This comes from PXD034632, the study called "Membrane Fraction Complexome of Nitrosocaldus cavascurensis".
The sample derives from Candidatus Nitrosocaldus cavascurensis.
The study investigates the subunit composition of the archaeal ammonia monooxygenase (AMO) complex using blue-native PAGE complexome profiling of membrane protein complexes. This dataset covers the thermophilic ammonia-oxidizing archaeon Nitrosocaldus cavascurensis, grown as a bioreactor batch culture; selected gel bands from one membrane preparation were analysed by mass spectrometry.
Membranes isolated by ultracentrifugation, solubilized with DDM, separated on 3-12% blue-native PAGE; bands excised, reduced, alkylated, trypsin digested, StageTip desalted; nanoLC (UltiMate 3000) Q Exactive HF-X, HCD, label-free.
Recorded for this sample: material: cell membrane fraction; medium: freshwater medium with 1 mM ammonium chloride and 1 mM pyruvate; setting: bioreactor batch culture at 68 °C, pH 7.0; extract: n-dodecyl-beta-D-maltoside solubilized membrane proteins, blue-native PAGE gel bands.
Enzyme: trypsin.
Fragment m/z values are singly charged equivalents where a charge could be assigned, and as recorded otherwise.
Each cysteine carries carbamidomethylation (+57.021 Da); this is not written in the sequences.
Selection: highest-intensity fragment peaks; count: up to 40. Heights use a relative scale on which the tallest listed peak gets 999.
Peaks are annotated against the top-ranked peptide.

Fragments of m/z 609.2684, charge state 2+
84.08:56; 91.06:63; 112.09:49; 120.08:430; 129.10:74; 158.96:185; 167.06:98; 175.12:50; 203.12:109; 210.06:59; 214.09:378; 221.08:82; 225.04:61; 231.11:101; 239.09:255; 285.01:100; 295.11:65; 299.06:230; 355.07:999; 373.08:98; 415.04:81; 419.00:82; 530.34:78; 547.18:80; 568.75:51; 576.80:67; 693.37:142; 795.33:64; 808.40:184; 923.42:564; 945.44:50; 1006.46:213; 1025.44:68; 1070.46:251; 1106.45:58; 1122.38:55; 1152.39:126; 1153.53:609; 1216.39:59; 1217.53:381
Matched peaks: imm. K-NH3 84.08; imm. R-NH3 112.09; imm. F 120.08; y1-H2O 129.10; b2-CH4SO 231.11; b2 295.11; y5 530.34; y6 693.37; y7 808.40; y8 923.42; y9-CH4SO 1006.46; y9 1070.46; prec 1217.53
Possible identities:
#1 FM[Oxidation]DDM[Dioxidation]GGLRK, 90%
Error: +0.5 ppm; Intensity explained: 38%; Bonds covered: 5 of 9; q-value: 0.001; Protein: NADH-quinone oxidoreductase subunit L (nuoL, A0A2K5APA1); Species: Candidatus Nitrosocaldus; Order not shown by the fragments: G6-K10